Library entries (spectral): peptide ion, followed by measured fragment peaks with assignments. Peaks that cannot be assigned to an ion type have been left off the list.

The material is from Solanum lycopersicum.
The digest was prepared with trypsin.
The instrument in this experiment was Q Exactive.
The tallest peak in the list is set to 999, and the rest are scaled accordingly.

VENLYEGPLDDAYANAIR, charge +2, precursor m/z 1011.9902
136.076;209[imm(Y)] 175.119;161[y1] 200.140;73[NL-28 internal] 201.123;55[a2] 228.134;63[NL internal] 229.118;255[b2] 244.093;61[EN internal] 293.113;83[YE internal] 339.167;54[ENL-18 internal] 343.161;652[b3]
357.177;59[ENL internal] 359.240;45[y3] 391.197;64[NLY internal] 428.250;155[a4] 456.245;180[b4] 473.285;65[y4] 544.322;45[y5] 619.310;50[b5] 707.381;68[y6] 778.418;281[y7]
893.451;273[y8] 1008.474;51[y9] 1009.482;61[y9 M+1] 1218.620;457[y11] 1275.630;999[y12] 1386.674;79[y13-18] 1387.663;137[y13-17] 1404.673;615[y13] 1567.743;477[y14]
Confidence: 99%